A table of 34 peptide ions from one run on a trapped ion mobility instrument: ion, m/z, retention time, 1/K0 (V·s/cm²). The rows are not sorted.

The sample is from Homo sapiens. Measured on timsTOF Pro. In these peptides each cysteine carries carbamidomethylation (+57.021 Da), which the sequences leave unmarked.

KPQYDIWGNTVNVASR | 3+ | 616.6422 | 54.0 min | 0.841
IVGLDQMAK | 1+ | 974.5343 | 45.3 min | 1.165
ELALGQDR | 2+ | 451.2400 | 28.5 min | 0.806
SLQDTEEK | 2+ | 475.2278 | 9.3 min | 0.832
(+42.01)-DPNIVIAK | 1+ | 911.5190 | 57.3 min | 1.254
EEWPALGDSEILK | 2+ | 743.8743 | 72.8 min | 1.013
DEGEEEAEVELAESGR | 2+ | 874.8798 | 49.9 min | 1.060
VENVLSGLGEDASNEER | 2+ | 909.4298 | 55.7 min | 1.098
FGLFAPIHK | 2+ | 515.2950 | 53.9 min | 0.869
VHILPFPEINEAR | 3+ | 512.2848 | 66.0 min | 0.811
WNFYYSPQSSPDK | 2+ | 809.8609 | 57.7 min | 1.027
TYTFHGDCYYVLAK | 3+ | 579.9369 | 52.2 min | 0.843
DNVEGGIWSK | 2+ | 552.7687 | 41.6 min | 0.873
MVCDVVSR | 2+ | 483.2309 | 29.3 min | 0.838
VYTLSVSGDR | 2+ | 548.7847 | 38.7 min | 0.896
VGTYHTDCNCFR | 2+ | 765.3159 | 26.6 min | 1.018
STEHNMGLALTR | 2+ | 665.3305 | 33.5 min | 0.973
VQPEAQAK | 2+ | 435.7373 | 0.0 min | 0.799
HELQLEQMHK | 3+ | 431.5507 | 24.0 min | 0.762
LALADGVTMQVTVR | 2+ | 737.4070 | 79.1 min | 1.031
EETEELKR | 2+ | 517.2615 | 9.8 min | 0.846
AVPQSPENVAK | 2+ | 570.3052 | 26.7 min | 0.883
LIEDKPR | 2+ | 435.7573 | 13.4 min | 0.829
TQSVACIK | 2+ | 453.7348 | 20.1 min | 0.810
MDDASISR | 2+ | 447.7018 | 20.8 min | 0.809
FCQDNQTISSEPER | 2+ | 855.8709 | 30.7 min | 1.053
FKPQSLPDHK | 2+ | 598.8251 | 20.8 min | 0.940
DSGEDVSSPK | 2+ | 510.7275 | 15.3 min | 0.846
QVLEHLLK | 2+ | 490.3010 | 38.8 min | 0.881
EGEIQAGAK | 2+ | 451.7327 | 10.8 min | 0.794
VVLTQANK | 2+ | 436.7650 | 18.8 min | 0.795
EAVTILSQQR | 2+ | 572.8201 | 38.8 min | 0.901
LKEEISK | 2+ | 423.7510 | 8.7 min | 0.780
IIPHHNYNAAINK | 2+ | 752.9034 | 23.3 min | 1.032